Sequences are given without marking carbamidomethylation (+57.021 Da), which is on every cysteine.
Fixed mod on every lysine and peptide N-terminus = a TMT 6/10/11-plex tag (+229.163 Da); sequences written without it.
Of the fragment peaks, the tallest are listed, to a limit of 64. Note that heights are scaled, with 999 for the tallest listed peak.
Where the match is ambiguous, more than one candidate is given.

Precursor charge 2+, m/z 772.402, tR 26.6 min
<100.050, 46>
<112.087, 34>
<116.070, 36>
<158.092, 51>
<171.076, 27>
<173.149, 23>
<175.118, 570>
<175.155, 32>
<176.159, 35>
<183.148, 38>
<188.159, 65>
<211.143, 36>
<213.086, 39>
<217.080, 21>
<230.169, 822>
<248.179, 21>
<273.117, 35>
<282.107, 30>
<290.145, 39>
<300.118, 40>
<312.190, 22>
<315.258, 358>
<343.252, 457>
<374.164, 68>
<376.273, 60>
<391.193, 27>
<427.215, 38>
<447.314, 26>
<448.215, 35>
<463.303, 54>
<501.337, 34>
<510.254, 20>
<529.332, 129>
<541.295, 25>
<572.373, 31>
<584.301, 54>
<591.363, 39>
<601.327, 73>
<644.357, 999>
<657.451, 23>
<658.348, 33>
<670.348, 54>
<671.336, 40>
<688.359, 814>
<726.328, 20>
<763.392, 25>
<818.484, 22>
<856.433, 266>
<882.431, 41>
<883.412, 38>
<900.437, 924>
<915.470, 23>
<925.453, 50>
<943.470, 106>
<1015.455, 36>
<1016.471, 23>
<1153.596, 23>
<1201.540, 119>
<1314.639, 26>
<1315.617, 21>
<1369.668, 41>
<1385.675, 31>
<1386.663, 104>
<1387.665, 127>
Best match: IWDPDSPLTDR
How sure: 0.99
Could also be: -
Modifications: only the fixed ones
Molecular formula: C66[13C]4H107N16[15N]O22
Monoisotopic mass: 1542.7881 Da
Share of listed intensity explained: 87%
Cleavages seen: 8 of 10
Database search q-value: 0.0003
From protein: Metastasis-associated protein MTA3 (MTA3, A0A8V0ZDZ1)
Position in protein: 181-191
Order not shown by the fragments: P4-D5, P7-L8
Peak assignments: 175.118 -> y1; 290.145 -> y2; 391.193 -> y3; 601.327 -> y5; 688.359 -> y6; 900.437 -> y8; 1015.455 -> y9; 1201.540 -> y10; 343.252 -> b1; 529.332 -> b2; 644.357 -> b3; 856.433 -> b5; 943.470 -> b6; 1153.596 -> b8; 1369.668 -> b10; 158.092 -> y1-NH3; 273.117 -> y2-NH3; 374.164 -> y3-NH3; 584.301 -> y5-NH3; 670.348 -> y6-H2O; 671.336 -> y6-NH3; 882.431 -> y8-H2O; 883.412 -> y8-NH3; 925.453 -> b6-H2O; 315.258 -> a1; 501.337 -> a2; 915.470 -> a6; 763.392 -> precursor-H2O^2+; 183.148 -> internal-PL-CO; 211.143 -> internal-PL; 213.086 -> internal-DP; 217.080 -> internal-TD; 282.107 -> internal-PDS-H2O; 300.118 -> internal-PDS; 312.190 -> internal-PLT; 427.215 -> internal-PLTD; 510.254 -> internal-PDSPL; 112.087 -> Imm-R-NH3; 230.169 -> intact tag

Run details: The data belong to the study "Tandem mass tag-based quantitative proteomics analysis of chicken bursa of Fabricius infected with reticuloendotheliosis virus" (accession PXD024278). The sample material stems from Gallus gallus. Experimental condition: strain: specific-pathogen-free chicken; material: bursa of Fabricius; fraction: 5. The sample was digested using trypsin. Data were collected with HCD fragmentation on Q Exactive Plus.